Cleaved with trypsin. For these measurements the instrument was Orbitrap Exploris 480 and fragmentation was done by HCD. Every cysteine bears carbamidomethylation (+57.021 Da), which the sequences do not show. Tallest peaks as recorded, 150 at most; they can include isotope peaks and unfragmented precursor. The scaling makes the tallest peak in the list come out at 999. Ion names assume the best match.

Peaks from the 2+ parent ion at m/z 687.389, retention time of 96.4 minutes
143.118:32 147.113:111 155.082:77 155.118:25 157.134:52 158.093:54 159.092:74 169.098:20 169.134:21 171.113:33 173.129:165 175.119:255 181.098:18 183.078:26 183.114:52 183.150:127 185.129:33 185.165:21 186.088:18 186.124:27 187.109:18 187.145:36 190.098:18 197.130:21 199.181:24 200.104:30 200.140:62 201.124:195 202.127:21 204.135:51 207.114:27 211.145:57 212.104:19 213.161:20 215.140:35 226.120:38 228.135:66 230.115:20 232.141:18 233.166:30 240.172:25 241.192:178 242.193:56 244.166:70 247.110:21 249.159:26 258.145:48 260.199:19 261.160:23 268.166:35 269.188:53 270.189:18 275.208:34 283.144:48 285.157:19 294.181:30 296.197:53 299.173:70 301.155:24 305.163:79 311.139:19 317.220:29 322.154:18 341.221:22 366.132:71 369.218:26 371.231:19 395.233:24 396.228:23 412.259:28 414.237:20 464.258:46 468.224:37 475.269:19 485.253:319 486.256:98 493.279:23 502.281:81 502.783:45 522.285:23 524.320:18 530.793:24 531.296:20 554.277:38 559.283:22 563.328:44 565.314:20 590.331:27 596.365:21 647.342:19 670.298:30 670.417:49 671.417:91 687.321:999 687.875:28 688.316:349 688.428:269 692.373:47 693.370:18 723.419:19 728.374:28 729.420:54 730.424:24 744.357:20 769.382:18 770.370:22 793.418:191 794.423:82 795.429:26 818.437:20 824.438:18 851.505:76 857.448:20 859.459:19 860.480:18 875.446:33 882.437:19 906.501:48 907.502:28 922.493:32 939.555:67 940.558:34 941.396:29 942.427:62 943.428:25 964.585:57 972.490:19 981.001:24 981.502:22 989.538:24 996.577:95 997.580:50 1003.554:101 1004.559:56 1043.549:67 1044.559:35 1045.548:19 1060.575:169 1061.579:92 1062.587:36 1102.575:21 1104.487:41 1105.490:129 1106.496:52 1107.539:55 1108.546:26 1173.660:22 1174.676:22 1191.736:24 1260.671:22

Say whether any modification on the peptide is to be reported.
Reportable modification: yes; oxidation on M10.

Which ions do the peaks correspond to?
147.113 y1, 204.135 y2, 317.220 y3, 464.258 y4, 563.328 y5, 692.373 y6, 793.418 y7, 906.501 y8, 1003.554 y9, 502.281 y9²⁺, 1060.575 y10, 530.793 y10²⁺, 1173.660 y11, 201.124 b2, 371.231 b4, 186.124 y2-H2O, 187.109 y2-NH3, 729.420 y7-CH4SO, 939.555 y9-CH4SO, 493.279 y9-H2O²⁺, 996.577 y10-CH4SO, 1043.549 y10-NH3, 183.114 b2-H2O, 296.197 b3-H2O, 173.129 a2, 258.145 int(SIG), 268.166 int(IGP), 202.127 b2 13C, 502.783 y9²⁺ 13C, 531.296 y10²⁺ 13C, 693.370 y6 13C, 730.424 y7-CH4SO 13C, 794.423 y7 13C, 795.429 y7 13C2, 907.502 y8 13C, 940.558 y9-CH4SO 13C, 997.580 y10-CH4SO 13C, 1004.559 y9 13C, 1044.559 y10-NH3 13C, 1061.579 y10 13C, 1062.587 y10 13C2

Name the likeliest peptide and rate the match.
- ISIGPITEVM[+15.9949]LGK (confidence 99%)

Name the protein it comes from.
Ig-like domain-containing protein (A0A8R2LVD1), residues 438 to 450.

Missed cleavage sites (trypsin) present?
Missed cleavages: none.

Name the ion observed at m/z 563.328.
Peak m/z 563.328 -> y5: the last 5 residues (VMLGK), charge 1+.

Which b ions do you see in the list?
b2 and b4.